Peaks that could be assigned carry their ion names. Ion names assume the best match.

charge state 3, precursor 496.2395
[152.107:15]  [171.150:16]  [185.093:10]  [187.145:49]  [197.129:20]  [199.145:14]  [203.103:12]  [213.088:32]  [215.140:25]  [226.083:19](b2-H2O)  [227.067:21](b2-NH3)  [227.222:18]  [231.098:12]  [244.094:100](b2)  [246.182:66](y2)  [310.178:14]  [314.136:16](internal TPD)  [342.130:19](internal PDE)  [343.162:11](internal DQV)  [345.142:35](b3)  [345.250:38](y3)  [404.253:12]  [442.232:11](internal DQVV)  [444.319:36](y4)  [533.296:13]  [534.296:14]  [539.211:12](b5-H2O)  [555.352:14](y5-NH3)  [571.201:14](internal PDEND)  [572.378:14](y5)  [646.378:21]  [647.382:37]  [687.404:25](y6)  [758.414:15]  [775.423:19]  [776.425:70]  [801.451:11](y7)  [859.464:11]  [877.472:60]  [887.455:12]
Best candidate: DQTPDENDQVVVK
Confidence in the match: almost certain
PTMs: none; Explained intensity: 47%; Source protein: Insulin-like growth factor 2 mRNA-binding protein 3 (igf2bp3, Q9PW80); Taxon: Danio rerio; Measured neutral mass: 1485.697 Da; Order taken from the database: D1-Q2, P4-E6, V12-K13
Probably mixed in: LTELEGTVK, charge 2, m/z 495.28; its peaks: 215.140 b2; 404.253 y4; 533.296 y5; 646.378 y6; 775.423 y7

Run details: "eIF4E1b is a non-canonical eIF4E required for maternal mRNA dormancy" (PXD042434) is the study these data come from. Species sampled: Danio rerio. Protease used: trypsin. Ions fragmented via HCD.